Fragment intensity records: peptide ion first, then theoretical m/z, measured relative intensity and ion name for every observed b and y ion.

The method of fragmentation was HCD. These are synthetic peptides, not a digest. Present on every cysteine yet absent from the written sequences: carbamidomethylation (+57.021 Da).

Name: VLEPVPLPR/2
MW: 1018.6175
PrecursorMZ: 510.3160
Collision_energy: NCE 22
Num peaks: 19
175.119 1 y1
213.160 56 b2
241.658 8 y4 2+
272.172 6 y2
291.192 2 y5 2+
339.719 32 y6 2+
342.202 38 b3
385.256 1 y3
404.240 22 y7 2+
439.255 1 b4
460.782 3 y8 2+
482.309 27 y4
538.324 4 b5
581.377 2 y5
635.376 1 b6
678.430 100 y6
748.460 1 b7
807.472 30 y7
920.556 1 y8

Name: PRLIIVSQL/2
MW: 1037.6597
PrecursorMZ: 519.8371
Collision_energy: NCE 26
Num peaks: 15
132.102 35 y1
254.161 2 b2
260.160 14 y2
297.210 5 b5 2+
346.745 16 b6 2+
347.193 18 y3
390.261 10 b7 2+
446.261 4 y4
454.290 13 b8 2+
480.329 15 b4
559.345 2 y5
593.413 50 b5
692.482 100 b6
779.514 38 b7
907.572 25 b8

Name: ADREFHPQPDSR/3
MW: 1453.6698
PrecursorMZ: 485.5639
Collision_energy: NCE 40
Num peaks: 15
175.119 31 y1
187.071 5 b2
262.151 100 y2
343.172 7 b3
350.175 7 y6 2+
377.178 5 y3
378.675 10 b6 2+
427.201 7 b7 2+
472.215 10 b4
474.231 70 y4
491.230 5 b8 2+
602.289 12 y5
619.283 22 b5
699.342 24 y6
756.342 39 b6

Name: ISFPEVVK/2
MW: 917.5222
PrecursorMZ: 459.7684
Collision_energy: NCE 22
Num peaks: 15
147.113 3 y1
201.123 44 b2
246.181 1 y2
286.176 2 y5 2+
345.250 1 y3
348.192 2 b3
359.710 24 y6 2+
403.226 1 y7 2+
474.292 2 y4
571.345 59 y5
574.287 1 b5
673.356 1 b6
718.413 86 y6
772.424 1 b7
805.445 100 y7

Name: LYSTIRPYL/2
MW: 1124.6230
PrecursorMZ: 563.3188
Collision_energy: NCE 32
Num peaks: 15
132.102 2 y1
277.155 10 b2
295.165 1 y2
364.187 1 b3
392.218 6 y3
416.240 1 b7 2+
497.771 1 b8 2+
548.319 6 y4
661.403 8 y5
734.420 3 b6
762.451 14 y6
831.472 4 b7
849.483 100 y7
994.536 5 b8
1012.546 20 y8

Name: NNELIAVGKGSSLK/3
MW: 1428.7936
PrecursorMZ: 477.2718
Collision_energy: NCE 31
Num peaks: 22
147.113 41 y1
229.093 25 b2
260.197 5 y2
310.192 1 y6 2+
338.703 15 y7 2+
347.229 1 y3
358.136 9 b3
388.237 24 y8 2+
423.756 87 y9 2+
434.261 3 y4
470.267 2 b9 2+
480.298 100 y10 2+
491.282 21 y5
536.840 48 y11 2+
601.361 26 y12 2+
619.377 5 y6
642.351 6 b13 2+
658.383 66 y13 2+
676.399 23 y7
775.467 18 y8
846.504 30 y9
959.588 9 y10

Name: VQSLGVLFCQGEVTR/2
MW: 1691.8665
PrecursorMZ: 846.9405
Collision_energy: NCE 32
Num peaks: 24
175.119 12 y1
228.134 56 b2
276.167 9 y2
315.166 32 b3
375.235 12 y3
425.198 1 y7 2+
428.250 1 b4
485.272 8 b5
498.732 2 y8 2+
504.278 3 y4
555.274 2 y9 2+
561.299 16 y5
584.340 4 b6
689.358 14 y6
689.861 1 y12 2+
697.424 1 b7
733.377 1 y13 2+
849.388 46 y7
996.457 85 y8
1109.541 100 y9
1208.609 21 y10
1265.631 78 y11
1378.715 18 y12
1465.747 61 y13

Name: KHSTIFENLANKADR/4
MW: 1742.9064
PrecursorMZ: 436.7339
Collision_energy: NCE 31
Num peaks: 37
152.085 1 b4 3+
175.119 41 y1
177.100 1 b3 2+
227.624 5 b4 2+
245.143 5 y4 2+
263.152 1 y7 3+
266.161 26 b2
284.166 7 b5 2+
290.146 14 y2
301.167 2 y8 3+
302.164 14 y5 2+
337.683 32 y6 2+
353.193 6 b3
357.700 4 b6 2+
361.183 52 y3
393.204 12 y10 3+
394.225 34 y7 2+
422.222 5 b7 2+
451.246 75 y8 2+
454.241 28 b4
479.243 10 b8 2+
489.278 25 y4
515.767 80 y9 2+
535.785 1 b9 2+
567.325 25 b5
571.304 10 b10 2+
589.302 100 y10 2+
603.321 50 y5
645.844 5 y11 2+
674.358 63 y6
696.367 3 y12 2+
714.393 5 b6
787.442 14 y7
843.436 2 b7
901.485 17 y8
957.479 4 b8
1030.528 4 y9

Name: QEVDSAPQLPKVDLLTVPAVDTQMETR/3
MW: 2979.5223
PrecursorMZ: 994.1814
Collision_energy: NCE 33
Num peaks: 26
175.119 4 y1
258.108 13 b2
276.167 6 y2
357.177 6 b3
405.209 1 y3
472.204 2 b4
536.250 2 y4
574.274 15 y10 2+
623.808 1 y11 2+
630.273 5 b6
664.308 2 y5
760.901 1 b14 2+
765.356 17 y6
880.383 11 y7
968.468 3 b9
979.451 10 y8
1007.038 2 y18 2+
1050.488 8 y9
1147.541 100 y10
1176.136 2 y21 2+
1246.610 8 y11
1347.657 13 y12
1407.711 1 b13
1460.741 5 y13
1573.825 2 y14
1688.852 2 y15

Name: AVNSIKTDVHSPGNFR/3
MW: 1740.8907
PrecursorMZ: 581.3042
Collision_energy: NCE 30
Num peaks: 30
171.113 19 b2
175.119 9 y1
285.156 7 b3
295.656 10 y5 2+
322.187 1 y2
339.172 3 y6 2+
372.188 13 b4
407.701 18 y7 2+
415.224 2 b8 2+
457.236 22 y8 2+
485.272 4 b5
493.252 8 y4
514.749 2 y9 2+
533.288 19 b10 2+
565.273 9 y10 2+
576.804 16 b11 2+
590.305 100 y5
629.320 33 y11 2+
677.337 67 y6
685.862 9 y12 2+
729.378 15 y13 2+
786.400 35 y14 2+
814.395 14 y7
829.441 22 b8
835.934 1 y15 2+
913.464 5 y8
928.510 16 b9
1028.491 3 y9
1129.538 7 y10
1257.633 2 y11

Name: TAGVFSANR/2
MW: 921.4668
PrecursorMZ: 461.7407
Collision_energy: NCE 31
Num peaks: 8
173.092 1 b2
175.119 11 y1
329.182 22 b4
360.199 12 y3
447.231 43 y4
476.250 4 b5
563.282 1 b6
594.299 100 y5

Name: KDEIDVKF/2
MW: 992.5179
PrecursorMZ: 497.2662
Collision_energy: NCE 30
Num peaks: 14
166.086 44 y1
244.129 18 b2
294.181 57 y2
373.172 10 b3
393.250 62 y3
414.727 4 b7 2+
486.256 15 b4
508.277 10 y4
601.283 100 b5
621.361 7 y5
700.351 88 b6
750.403 13 y6
828.446 18 b7
865.430 31 y7